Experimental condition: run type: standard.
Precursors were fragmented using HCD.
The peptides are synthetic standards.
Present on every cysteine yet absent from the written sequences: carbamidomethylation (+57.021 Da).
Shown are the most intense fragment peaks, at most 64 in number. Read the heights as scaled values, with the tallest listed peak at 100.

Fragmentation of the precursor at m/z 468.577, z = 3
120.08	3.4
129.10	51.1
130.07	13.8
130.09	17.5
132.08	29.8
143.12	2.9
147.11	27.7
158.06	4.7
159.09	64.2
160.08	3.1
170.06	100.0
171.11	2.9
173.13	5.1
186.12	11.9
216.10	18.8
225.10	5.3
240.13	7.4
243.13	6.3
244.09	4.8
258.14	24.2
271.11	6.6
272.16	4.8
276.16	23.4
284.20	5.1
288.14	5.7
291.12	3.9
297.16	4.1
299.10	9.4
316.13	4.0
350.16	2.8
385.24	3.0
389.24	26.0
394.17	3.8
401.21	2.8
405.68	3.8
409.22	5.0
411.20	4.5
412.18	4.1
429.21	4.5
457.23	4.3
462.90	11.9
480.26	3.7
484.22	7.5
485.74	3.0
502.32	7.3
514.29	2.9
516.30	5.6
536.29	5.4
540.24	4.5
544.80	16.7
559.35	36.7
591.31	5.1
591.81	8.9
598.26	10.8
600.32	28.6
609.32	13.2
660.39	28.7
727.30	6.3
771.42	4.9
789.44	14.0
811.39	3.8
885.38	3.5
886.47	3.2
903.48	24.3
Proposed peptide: WEGKNETGLLEK, 99%
Mods: none
Chemical formula: C62H98N16O21
Theoretical neutral mass: 1402.7092 Da
Explained intensity: 65%
Identified fragments:
y1 147.11
y2 276.16
y3 389.24
y4 502.32
y5 559.35
y6 660.39
y7 789.44
y8 903.48
y9^2 516.30
y10^2 544.80
y11^2 609.32
b2 316.13
y1-H2O 129.10
y1-NH3 130.09
y2-H2O 258.14
y7-H2O 771.42
y10-NH3^2 536.29
y11-H2O^2 600.32
b4-NH3 484.22
b5-NH3 598.26
b6-NH3 727.30
b8-NH3 885.38
a2 288.14
p-NH3^3 462.90
internal GL-CO 143.12
internal GL 171.11
internal GK 186.12
internal LE 243.13
internal NE 244.09
internal TGL 272.16
internal GLL 284.20
internal TGLL 385.24
internal EGKN 429.21
imm W 159.09